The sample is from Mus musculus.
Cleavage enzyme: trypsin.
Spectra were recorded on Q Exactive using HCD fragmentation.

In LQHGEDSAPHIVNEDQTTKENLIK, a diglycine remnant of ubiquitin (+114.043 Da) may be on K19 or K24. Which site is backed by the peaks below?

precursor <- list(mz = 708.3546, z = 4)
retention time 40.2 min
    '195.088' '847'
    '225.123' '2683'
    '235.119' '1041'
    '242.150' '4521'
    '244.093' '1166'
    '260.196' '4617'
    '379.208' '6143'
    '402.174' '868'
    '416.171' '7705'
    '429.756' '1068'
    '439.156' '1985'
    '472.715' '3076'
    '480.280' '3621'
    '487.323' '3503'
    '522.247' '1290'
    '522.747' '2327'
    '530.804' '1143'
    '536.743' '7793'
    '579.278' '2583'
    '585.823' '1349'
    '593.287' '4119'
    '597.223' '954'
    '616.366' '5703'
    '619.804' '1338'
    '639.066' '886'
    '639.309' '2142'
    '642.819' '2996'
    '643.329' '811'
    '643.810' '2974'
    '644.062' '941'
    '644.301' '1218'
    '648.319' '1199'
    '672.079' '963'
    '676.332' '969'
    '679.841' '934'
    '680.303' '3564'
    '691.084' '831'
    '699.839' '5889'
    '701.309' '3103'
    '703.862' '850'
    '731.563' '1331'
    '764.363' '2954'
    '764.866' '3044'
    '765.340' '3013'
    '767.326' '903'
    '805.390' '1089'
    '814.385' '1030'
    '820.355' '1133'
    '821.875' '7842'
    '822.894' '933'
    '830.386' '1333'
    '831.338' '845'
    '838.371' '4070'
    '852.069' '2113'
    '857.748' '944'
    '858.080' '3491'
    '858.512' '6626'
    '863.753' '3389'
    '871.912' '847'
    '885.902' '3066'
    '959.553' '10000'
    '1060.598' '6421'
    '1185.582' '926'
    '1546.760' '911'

Checked against y2 at 260.196, y5 at 616.366 and b22+++ at 857.748: K19 fits, no fit for K24. LQHGEDSAPHIVNEDQTTK[GG]ENLIK, modified at K19.

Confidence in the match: very strong, 99%
Fragment ions:
- 260.196: y2
- 487.323: y4
- 616.366: y5
- 858.512: y6
- 429.756: y6++
- 959.553: y7
- 480.280: y7++
- 1060.598: y8
- 530.804: y8++
- 1546.760: y12
- 863.753: y22+++
- 242.150: b2
- 379.208: b3
- 680.303: b6
- 767.326: b7
- 838.371: b8
- 536.743: b10++
- 593.287: b11++
- 642.819: b12++
- 699.839: b13++
- 764.363: b14++
- 821.875: b15++
- 885.902: b16++
- 857.748: b22+++
- 585.823: y9-H2O++
- 225.123: b2-NH3
- 820.355: b8-H2O
- 195.088: internal HG
- 235.119: internal PH
- 244.093: internal NE
- 439.156: internal HGED
- 764.866: b14++ isotope